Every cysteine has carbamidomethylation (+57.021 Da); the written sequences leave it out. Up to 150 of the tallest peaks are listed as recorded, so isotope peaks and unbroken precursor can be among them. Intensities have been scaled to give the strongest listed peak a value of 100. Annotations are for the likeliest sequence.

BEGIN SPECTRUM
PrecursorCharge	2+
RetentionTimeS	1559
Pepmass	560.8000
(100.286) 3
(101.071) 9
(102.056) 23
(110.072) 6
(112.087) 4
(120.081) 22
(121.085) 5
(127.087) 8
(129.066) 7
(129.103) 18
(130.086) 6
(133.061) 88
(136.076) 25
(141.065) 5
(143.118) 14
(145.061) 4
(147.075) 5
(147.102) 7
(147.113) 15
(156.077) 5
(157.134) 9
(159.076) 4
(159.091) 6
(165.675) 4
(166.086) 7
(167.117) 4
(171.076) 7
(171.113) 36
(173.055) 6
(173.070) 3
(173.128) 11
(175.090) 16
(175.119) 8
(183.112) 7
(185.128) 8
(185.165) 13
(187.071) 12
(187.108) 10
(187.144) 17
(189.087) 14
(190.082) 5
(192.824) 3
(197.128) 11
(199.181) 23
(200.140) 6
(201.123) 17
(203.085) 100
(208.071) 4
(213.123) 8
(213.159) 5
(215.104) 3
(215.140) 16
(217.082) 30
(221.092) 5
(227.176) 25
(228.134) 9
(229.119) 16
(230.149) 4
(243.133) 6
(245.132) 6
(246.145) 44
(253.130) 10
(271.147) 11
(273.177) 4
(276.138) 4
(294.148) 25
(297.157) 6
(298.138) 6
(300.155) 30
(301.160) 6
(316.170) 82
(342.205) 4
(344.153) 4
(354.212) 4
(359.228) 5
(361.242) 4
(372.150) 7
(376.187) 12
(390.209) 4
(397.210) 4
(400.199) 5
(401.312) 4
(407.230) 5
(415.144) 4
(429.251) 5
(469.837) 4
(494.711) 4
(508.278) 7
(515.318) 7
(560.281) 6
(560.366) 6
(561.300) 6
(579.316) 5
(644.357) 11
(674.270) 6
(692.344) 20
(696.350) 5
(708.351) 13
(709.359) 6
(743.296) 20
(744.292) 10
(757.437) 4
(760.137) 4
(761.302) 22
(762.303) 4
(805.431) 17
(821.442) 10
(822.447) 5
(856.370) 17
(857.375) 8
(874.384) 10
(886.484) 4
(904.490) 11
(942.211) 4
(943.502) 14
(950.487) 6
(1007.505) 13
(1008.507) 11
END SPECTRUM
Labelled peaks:
- 171.113: b2+
- 300.155: b3+
- 294.148: y2+
- 102.056: immonium E
- 129.103: y1-H2O+
- 147.113: y1+
- 143.118: a2+
- 943.502: y9-CH4SO+
- 708.351: y6+
- 1007.505: y9+
- 644.357: y6-CH4SO+
- 1008.507: y9+ isotope
- 821.442: y7+
- 508.278: y4+
- 515.318: y5-CH4SO+
- 301.160: b3+ isotope
- 709.359: y6+ isotope
- 130.086: y1-NH3+
- 950.487: y8+
- 407.230: y3+
- 696.350: b7-H2O+
- 579.316: y5+
- 822.447: y7+ isotope
- 230.149: y2-CH4SO+
- 886.484: y8-CH4SO+
- 390.209: y3-NH3+
- 276.138: y2-H2O+
Match: IGEIEATIM[+15.9949]K, very high
Mods: oxidation on M9
Elemental formula: C48H85N11O17S
Calculated mass: 1119.5846 Da
Precursor error: +0.8 ppm
Bond coverage: 9 of 9

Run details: Protease for the digest: trypsin. How were the spectra acquired? On Q Exactive HF, using HCD.